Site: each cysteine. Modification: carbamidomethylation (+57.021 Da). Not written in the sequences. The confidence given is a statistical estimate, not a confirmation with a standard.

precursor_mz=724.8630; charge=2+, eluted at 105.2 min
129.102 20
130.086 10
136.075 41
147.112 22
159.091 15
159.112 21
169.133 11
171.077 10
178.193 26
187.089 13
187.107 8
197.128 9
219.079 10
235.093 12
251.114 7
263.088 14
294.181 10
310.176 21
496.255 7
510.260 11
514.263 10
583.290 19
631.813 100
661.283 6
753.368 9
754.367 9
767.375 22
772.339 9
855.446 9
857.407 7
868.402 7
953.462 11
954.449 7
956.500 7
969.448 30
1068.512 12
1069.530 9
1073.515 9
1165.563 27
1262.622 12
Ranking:
1. SVPPVTDWAWYK | 99%
Elemental formula: C71H97N15O18 | Matched intensity: 67% | Cleavages seen: 9 of 11 | Protein's organism: Homo sapiens | Neutral mass: 1447.711 Da | Termini: one end was not made by the enzyme | Order not fixed by the main ion series: S1-V2, W8-A9
Annotated peaks:
y(1)-H2O 129.102
y(1)-NH3 130.086
imm. Y 136.075
y(1) 147.112
imm. W 159.091
a(2) 159.112
int VP-CO 169.133
b(2) 187.107
int VP 197.128
int VPP 294.181
y(2) 310.176
y(3) 496.255
y(9) 2+ 583.290
y(10) 2+ 631.813
y(5) 753.368
y(6) 868.402
b(9) 953.462
y(7) 969.448
y(8) 1068.512
y(9) 1165.563
y(10) 1262.622

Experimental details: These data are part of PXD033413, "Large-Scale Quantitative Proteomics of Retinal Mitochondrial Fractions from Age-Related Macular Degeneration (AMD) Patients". The specimen is from Homo sapiens. Sample details: material: retinal pigment epithelium, organelle-enriched fraction; clinical group: no AMD (Minnesota Grading System stage 1). The digesting enzyme was trypsin. The instrument used was Orbitrap Fusion Lumos.